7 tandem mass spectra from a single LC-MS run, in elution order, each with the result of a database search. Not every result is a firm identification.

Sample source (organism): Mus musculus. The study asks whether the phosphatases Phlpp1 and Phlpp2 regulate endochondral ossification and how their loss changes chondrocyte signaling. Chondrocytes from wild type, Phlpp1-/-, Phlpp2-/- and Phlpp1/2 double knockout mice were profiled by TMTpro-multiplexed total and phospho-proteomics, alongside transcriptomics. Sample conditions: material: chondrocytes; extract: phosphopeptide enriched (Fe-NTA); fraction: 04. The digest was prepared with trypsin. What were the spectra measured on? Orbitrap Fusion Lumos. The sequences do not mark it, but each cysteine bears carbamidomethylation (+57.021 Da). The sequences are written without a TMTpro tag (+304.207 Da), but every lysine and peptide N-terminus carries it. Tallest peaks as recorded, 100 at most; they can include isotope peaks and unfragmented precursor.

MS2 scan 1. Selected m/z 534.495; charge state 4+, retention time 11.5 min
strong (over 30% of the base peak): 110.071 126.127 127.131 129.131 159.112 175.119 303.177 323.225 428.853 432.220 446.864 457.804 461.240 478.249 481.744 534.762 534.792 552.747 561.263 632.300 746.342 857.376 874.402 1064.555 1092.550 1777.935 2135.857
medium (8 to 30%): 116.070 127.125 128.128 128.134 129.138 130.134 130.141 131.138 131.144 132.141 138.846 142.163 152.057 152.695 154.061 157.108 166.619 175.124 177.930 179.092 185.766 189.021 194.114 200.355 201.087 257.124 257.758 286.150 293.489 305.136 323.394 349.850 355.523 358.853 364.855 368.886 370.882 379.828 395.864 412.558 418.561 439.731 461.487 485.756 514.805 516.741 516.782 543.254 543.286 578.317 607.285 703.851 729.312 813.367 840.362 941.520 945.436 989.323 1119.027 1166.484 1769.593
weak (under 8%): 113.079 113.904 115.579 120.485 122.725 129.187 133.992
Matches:
1. SVS(ph)HGSNHAQNAEEQR, 0.70
2. SVSHGS(ph)NHAQNAEEQR, 0.20
3. S(ph)VSHGSNHAQNAEEQR, 0.05
The fragments leave the site open.
Assigned peaks for the leading candidate: 175.12 = y1; 303.18 = y2; 432.22 = y3; 561.26 = y4; 632.30 = y5; 746.34 = y6; 874.40 = y7; 945.44 = y8; 157.11 = y1-H2O; 286.15 = y2-NH3; 543.25 = y4-H2O; 729.31 = y6-NH3; 857.38 = y7-NH3; 478.25 = b7-H3PO4^2+; 1092.55 = b8-H3PO4; 110.07 = imm H; 126.13 = reporter ion; 127.13 = reporter ion; 127.13 = reporter ion; 128.13 = reporter ion; 128.13 = reporter ion; 129.13 = reporter ion; 129.14 = reporter ion; 130.13 = reporter ion; 130.14 = reporter ion; 131.14 = reporter ion; 131.14 = reporter ion; 132.14 = reporter ion

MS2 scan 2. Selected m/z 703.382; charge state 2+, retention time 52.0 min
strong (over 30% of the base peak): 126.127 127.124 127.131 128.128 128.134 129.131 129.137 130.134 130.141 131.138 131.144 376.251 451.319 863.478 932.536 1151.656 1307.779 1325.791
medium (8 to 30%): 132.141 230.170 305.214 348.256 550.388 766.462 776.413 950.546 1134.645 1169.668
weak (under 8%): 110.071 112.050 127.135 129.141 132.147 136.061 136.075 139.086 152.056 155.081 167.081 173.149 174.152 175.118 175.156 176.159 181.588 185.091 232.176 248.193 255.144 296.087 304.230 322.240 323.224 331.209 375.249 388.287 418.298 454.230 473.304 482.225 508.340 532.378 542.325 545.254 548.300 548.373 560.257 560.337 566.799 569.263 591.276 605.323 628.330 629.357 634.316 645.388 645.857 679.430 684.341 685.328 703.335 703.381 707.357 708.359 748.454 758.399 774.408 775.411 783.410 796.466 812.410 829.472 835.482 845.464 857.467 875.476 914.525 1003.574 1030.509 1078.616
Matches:
1. APS(ph)SEVK, 0.70
2. APSS(ph)EVK, 0.25
The fragments leave the site open.
Assigned peaks for the leading candidate: 451.32 = y1; 550.39 = y2; 679.43 = y3; 766.46 = y4; 1030.51 = y6; 376.25 = b1; 473.30 = b2; 532.38 = y2-H2O; 748.45 = y4-H2O; 835.48 = y5-H3PO4; 932.54 = y6-H3PO4; 542.33 = b3-H3PO4; 629.36 = b4-H3PO4; 758.40 = b5-H3PO4; 857.47 = b6-H3PO4; 348.26 = a1; 703.38 = prec^2+; 305.21 = whole tag; 126.13 = reporter ion; 127.12 = reporter ion; 127.13 = reporter ion; 127.14 = reporter ion; 128.13 = reporter ion; 128.13 = reporter ion; 129.13 = reporter ion; 129.14 = reporter ion; 129.14 = reporter ion; 130.13 = reporter ion; 130.14 = reporter ion; 131.14 = reporter ion; 131.14 = reporter ion; 132.14 = reporter ion; 132.15 = reporter ion

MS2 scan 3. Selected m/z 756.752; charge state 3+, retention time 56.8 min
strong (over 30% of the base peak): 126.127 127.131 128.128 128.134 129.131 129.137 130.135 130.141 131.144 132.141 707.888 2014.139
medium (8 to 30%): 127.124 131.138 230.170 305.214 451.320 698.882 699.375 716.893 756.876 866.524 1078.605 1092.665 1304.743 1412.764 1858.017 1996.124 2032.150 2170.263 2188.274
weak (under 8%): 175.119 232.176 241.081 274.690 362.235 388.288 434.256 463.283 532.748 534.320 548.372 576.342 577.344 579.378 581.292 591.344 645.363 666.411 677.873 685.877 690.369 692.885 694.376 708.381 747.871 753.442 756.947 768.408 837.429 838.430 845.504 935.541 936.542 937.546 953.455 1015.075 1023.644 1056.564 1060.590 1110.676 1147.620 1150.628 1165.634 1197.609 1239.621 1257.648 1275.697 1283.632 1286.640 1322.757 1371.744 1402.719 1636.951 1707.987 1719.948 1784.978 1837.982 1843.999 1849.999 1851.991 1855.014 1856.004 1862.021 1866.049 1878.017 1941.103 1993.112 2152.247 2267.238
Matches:
1. GTAGKS(ph)PDLSSQK, 0.99
Intensity explained: 51%; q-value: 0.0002
Assigned peaks: 451.32 = y1; 579.38 = y2; 666.41 = y3; 753.44 = y4; 866.52 = y5; 1078.61 = y7; 362.24 = b1; 463.28 = b2; 534.32 = b3; 591.34 = b4; 1023.64 = b5; 1402.72 = b8; 1060.59 = y7-H2O; 1147.62 = y8-H3PO4; 1636.95 = y10-H3PO4; 1707.99 = y11-H3PO4; 1092.67 = b6-H3PO4; 1304.74 = b8-H3PO4; 1719.95 = b12-H3PO4; 305.21 = whole tag; 126.13 = reporter ion; 127.12 = reporter ion; 127.13 = reporter ion; 128.13 = reporter ion; 128.13 = reporter ion; 129.13 = reporter ion; 129.14 = reporter ion; 130.14 = reporter ion; 130.14 = reporter ion; 131.14 = reporter ion; 131.14 = reporter ion; 132.14 = reporter ion

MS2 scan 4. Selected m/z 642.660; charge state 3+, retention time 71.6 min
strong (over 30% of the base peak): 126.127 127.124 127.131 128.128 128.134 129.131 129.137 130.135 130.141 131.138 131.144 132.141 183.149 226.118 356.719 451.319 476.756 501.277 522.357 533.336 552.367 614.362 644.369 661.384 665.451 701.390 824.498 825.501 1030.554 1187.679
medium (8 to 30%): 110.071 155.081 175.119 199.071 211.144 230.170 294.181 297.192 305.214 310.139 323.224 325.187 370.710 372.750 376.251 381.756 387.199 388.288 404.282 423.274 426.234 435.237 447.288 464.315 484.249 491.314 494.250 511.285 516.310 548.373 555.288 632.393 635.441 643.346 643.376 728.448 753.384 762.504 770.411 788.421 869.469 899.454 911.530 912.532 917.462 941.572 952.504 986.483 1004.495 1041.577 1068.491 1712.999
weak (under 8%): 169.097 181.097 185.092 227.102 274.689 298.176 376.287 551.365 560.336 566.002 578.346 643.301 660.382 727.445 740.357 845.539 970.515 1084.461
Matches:
1. AAS(ph)QGSESPLLPTQR, 0.98
Intensity explained: 42%; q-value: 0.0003
Assigned peaks: 175.12 = y1; 501.28 = y4; 614.36 = y5; 727.45 = y6; 824.50 = y7; 911.53 = y8; 376.25 = b1; 447.29 = b2; 387.20 = y3-NH3; 484.25 = y4-NH3; 516.31 = b3-H3PO4; 644.37 = b4-H3PO4; 701.39 = b5-H3PO4; 788.42 = b6-H3PO4; 917.46 = b7-H3PO4; 1004.50 = b8-H3PO4; 1084.46 = b8-H2O; 298.18 = int SPL; 305.21 = whole tag; 126.13 = reporter ion; 127.12 = reporter ion; 127.13 = reporter ion; 128.13 = reporter ion; 128.13 = reporter ion; 129.13 = reporter ion; 129.14 = reporter ion; 130.14 = reporter ion; 130.14 = reporter ion; 131.14 = reporter ion; 131.14 = reporter ion; 132.14 = reporter ion

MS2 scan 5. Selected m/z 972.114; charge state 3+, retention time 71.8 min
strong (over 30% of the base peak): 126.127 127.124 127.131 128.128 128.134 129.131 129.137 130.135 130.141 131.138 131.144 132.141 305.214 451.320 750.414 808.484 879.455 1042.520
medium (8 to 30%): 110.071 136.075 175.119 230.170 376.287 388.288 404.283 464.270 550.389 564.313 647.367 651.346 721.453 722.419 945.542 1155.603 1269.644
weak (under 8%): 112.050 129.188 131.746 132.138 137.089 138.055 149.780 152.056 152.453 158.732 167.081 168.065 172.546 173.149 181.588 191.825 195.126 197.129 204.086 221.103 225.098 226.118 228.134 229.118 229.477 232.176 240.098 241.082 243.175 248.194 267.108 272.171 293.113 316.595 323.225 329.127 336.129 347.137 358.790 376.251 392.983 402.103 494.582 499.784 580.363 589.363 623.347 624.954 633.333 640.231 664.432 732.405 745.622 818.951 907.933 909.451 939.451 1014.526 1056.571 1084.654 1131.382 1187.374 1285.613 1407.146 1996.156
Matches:
1. VCSVEYINCS(ph)EDEHSGNVK, 0.99
Intensity explained: 86%; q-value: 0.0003
Assigned peaks: 451.32 = y1; 550.39 = y2; 664.43 = y3; 721.45 = y4; 808.48 = y5; 945.54 = y6; 404.28 = b1; 564.31 = b2; 651.35 = b3; 750.41 = b4; 879.46 = b5; 1042.52 = b6; 1155.60 = b7; 1269.64 = b8; 464.27 = y6-H2O^2+; 1056.57 = y7-H2O; 633.33 = b3-H2O; 732.41 = b4-H2O; 376.29 = a1; 623.35 = a3; 722.42 = a4; 1014.53 = a6; 939.45 = prec-H3PO4^3+; 225.10 = int HS; 228.13 = int IN; 229.12 = int VE; 267.11 = int EH; 293.11 = int EY; 329.13 = int CSV-H2O; 347.14 = int CSV; 110.07 = imm H; 136.08 = imm Y; 305.21 = whole tag; 126.13 = reporter ion; 127.12 = reporter ion; 127.13 = reporter ion; 128.13 = reporter ion; 128.13 = reporter ion; 129.13 = reporter ion; 129.14 = reporter ion; 130.14 = reporter ion; 130.14 = reporter ion; 131.14 = reporter ion; 131.14 = reporter ion; 132.14 = reporter ion; 132.14 = reporter ion

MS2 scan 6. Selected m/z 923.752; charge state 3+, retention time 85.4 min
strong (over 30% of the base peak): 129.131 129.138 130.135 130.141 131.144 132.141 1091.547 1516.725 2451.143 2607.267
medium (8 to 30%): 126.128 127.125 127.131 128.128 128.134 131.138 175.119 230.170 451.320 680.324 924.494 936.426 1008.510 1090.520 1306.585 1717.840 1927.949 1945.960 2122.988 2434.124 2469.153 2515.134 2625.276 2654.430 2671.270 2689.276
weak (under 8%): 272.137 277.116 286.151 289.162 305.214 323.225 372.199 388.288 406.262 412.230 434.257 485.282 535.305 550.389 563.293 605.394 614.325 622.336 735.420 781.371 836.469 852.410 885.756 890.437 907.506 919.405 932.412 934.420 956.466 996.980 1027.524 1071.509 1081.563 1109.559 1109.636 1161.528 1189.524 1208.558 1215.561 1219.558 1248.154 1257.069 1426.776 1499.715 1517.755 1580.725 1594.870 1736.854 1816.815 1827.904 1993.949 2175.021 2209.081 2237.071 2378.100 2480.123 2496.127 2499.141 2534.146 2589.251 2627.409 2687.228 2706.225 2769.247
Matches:
1. EMDTART(ph)PLSEAEFEEIM(ox)NR, 0.80
2. EMDTARTPLS(ph)EAEFEEIM(ox)NR, 0.20
The fragments leave the site open.
Assigned peaks for the leading candidate: 175.12 = y1; 289.16 = y2; 1580.73 = y13; 434.26 = b1; 680.32 = b3; 781.37 = b4; 852.41 = b5; 1008.51 = b6; 1189.52 = b7; 272.14 = y2-NH3; 372.20 = y3-CH4SO; 485.28 = y4-CH4SO; 614.33 = y5-CH4SO; 890.44 = y7-CH4SO; 936.43 = y7-H2O; 1090.52 = y9-CH4SO; 1219.56 = y10-CH4SO; 1306.59 = y11-CH4SO; 1516.73 = y13-CH4SO; 1091.55 = b7-H3PO4; 1517.76 = b11-H3PO4; 1717.84 = b13-H3PO4; 1993.95 = b15-H3PO4; 2122.99 = b16-H3PO4; 406.26 = a1; 1161.53 = a7; 2769.25 = prec; 305.21 = whole tag; 126.13 = reporter ion; 127.13 = reporter ion; 127.13 = reporter ion; 128.13 = reporter ion; 128.13 = reporter ion; 129.13 = reporter ion; 129.14 = reporter ion; 130.14 = reporter ion; 130.14 = reporter ion; 131.14 = reporter ion; 131.14 = reporter ion; 132.14 = reporter ion

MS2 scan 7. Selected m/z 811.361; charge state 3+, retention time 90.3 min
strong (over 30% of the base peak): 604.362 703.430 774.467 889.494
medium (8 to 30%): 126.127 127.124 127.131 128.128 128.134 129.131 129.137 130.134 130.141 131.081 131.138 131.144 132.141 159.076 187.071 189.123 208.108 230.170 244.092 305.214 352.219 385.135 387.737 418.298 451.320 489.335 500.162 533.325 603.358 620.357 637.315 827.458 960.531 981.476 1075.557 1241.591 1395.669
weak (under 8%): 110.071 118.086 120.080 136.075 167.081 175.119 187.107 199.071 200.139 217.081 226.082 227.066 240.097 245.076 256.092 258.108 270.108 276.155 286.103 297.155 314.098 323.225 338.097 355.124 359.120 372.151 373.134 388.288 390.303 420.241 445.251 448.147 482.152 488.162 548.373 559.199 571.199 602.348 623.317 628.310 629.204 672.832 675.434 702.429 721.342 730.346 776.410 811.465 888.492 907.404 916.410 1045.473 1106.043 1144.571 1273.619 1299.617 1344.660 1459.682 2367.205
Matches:
1. LADVADADS(ph)EADENEQVSAV, 0.99
Intensity explained: 67%; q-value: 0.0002
Assigned peaks: 118.09 = y1; 189.12 = y2; 276.16 = y3; 418.30 = b1; 489.34 = b2; 604.36 = b3; 703.43 = b4; 774.47 = b5; 889.49 = b6; 960.53 = b7; 1075.56 = b8; 1144.57 = b9-H3PO4; 1273.62 = b10-H3PO4; 1344.66 = b11-H3PO4; 1459.68 = b12-H3PO4; 390.30 = a1; 675.43 = a4; 131.08 = int SA-CO; 159.08 = int SA; 187.07 = int AD; 187.11 = int VS; 217.08 = int DE-CO; 226.08 = int EN-H2O; 227.07 = int DE-H2O; 240.10 = int EQ-H2O; 244.09 = int EN; 245.08 = int DE; 258.11 = int EQ; 355.12 = int ENE-H2O; 359.12 = int DEN; 372.15 = int NEQ; 373.13 = int ENE; 488.16 = int DENE; 305.21 = whole tag; 126.13 = reporter ion; 127.12 = reporter ion; 127.13 = reporter ion; 128.13 = reporter ion; 128.13 = reporter ion; 129.13 = reporter ion; 129.14 = reporter ion; 130.13 = reporter ion; 130.14 = reporter ion; 131.14 = reporter ion; 131.14 = reporter ion; 132.14 = reporter ion